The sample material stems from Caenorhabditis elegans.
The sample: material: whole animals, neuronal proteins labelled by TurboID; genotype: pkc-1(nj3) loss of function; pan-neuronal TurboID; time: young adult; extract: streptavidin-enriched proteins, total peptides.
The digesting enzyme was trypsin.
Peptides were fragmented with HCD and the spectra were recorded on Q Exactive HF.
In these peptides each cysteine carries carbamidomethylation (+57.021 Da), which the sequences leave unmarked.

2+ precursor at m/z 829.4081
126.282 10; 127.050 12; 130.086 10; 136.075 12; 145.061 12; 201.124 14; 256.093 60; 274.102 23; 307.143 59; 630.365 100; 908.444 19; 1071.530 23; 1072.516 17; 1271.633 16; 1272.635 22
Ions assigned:
* 630.365 = y5
* 256.093 = b3-H2O
* 307.143 = y2
* 1071.530 = y8
* 274.102 = b3
* 1272.635 = y10 M+1
* 908.444 = y7
* 1271.633 = y10
* 201.124 = IS internal
* 136.075 = imm Y
* 145.061 = b2
* 127.050 = b2-H2O
* 130.086 = y1-NH3
Plausible peptides:
1. GSEISIYYDPLICK	99%
Modified residues: only the fixed ones; Molecular formula: C75H116N16O24S; Mass error: -3.2 ppm; Bonds covered: 7 of 13; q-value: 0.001; Peptide ends: one end was not made by the enzyme; Order not fixed by the main ion series: G1-S2, S5-I6, Y8-D9, P10-I12, C13-K14